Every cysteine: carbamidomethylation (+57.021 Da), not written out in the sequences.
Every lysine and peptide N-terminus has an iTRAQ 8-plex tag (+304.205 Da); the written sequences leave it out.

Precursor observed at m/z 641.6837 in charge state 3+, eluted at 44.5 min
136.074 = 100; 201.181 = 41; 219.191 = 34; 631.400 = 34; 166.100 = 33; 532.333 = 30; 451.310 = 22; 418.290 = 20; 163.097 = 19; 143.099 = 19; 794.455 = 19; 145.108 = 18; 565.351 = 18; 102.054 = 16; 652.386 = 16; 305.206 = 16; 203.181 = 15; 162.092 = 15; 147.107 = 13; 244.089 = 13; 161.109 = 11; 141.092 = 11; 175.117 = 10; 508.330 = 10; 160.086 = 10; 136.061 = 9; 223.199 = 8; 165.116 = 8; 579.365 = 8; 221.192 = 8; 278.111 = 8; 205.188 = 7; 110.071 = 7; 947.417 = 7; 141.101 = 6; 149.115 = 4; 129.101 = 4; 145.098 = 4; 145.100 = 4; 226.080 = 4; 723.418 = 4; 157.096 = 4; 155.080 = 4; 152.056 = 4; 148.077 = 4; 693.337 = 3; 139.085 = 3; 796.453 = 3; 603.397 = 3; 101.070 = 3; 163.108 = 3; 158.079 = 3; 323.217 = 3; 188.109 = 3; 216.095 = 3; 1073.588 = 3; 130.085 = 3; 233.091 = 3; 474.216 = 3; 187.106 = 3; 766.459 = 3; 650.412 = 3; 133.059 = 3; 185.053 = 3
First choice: INVYYNEASGGK
Estimated probability: 0.99
Modifications: only the fixed ones; Share of listed intensity explained: 42%; Precursor neutral mass: 1922.029 Da; Residues whose order the peaks leave open: Y5-E7
Assignments: 451.310 is y1 | 508.330 is y2 | 565.351 is y3 | 652.386 is y4 | 723.418 is y5 | 418.290 is b1 | 532.333 is b2 | 631.400 is b3 | 794.455 is b4 | 603.397 is a3 | 766.459 is a4 | 216.095 is internal ASG | 102.054 is imm. E | 136.074 is imm. Y | 305.206 is tag ion

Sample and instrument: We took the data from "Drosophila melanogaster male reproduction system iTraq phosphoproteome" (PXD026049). Sample organism: Drosophila melanogaster. Experimental condition: material: male reproductive system (testis, accessory gland, ejaculatory duct, ejaculatory bulb); extract: TiO2 phosphopeptide enrichment; mixed conditions: Wolbachia wMel-infected and uninfected males, 3 replicates each. Digestion was done with trypsin. Instrument = Q Exactive HF; fragmentation = HCD.